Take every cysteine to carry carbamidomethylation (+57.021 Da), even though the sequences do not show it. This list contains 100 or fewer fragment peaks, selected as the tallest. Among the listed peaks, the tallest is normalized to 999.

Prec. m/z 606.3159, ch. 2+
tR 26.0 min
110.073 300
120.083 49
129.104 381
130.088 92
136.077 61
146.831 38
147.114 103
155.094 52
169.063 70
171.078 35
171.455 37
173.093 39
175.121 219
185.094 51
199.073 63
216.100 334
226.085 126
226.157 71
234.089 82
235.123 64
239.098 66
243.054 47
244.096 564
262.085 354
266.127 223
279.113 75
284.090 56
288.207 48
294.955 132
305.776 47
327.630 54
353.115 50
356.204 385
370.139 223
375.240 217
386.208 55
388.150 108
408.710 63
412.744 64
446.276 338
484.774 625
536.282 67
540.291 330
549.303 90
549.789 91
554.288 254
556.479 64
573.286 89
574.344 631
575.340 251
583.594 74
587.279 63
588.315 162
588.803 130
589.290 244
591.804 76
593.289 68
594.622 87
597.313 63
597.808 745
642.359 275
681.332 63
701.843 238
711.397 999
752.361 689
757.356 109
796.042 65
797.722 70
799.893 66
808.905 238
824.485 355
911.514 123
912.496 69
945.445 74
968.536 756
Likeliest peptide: NEGSLHQASLR - near certain
Intensity explained: 57%
Cleavages seen: 9 of 10
Measured neutral mass: 1210.617 Da
Residues whose order the peaks leave open: N1-E2
Peak assignments: 711.40 = y6 | 968.54 = y9 | 597.81 = precursor-NH3 2+ | 574.34 = y5 | 484.77 = y9 2+ | 244.10 = b2 | 356.20 = y6 2+ | 824.49 = y7 | 446.28 = y4 | 216.10 = a2 | 540.29 = y10-H2O 2+ | 110.07 = imm(H) | 370.14 = b4-H2O | 266.13 = int HQ | 175.12 = y1 | 375.24 = y3 | 226.09 = b2-H2O | 911.51 = y8 | 388.15 = b4 | 412.74 = y7 2+ | 597.31 = precursor-H2O 2+ | 284.09 = b3-NH3 | 288.21 = y2

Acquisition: Organism: Homo sapiens. Acquired with HCD fragmentation.